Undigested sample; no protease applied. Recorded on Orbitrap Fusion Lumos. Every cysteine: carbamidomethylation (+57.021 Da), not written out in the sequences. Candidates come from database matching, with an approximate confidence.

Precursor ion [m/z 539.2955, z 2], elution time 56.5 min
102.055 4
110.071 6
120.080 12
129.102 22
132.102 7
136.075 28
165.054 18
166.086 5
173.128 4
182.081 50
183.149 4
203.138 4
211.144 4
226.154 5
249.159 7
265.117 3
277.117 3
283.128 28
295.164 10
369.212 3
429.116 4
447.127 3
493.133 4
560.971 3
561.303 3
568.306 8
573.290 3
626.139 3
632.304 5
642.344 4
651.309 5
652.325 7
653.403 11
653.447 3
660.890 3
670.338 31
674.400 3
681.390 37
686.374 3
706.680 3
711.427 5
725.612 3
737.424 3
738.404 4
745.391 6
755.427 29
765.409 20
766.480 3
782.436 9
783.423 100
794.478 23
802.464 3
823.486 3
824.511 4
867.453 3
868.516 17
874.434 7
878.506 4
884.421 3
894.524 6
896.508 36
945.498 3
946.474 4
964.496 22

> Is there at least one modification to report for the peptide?
None to report.

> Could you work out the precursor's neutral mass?
1076.576 Da, the result of (m/z minus 1.00728) times 2.

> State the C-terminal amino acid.
Tyrosine, symbol Y.

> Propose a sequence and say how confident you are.
1. IPKEDSLLY: 0.99

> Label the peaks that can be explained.
Imm-E (102.055), Imm-Y (136.075), y1 (182.081), a2 (183.149), b2 (211.144), int. PK (226.154), y2 (295.164), a6 (642.344), b6-H2O (652.325), b6 (670.338), a7 (755.427), b7-H2O (765.409), b7 (783.423), a8 (868.516), b8 (896.508), y8 (964.496)

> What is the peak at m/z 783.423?
Peak m/z 783.423 -> b7: the first 7 residues (IPKEDSL), charge 1+.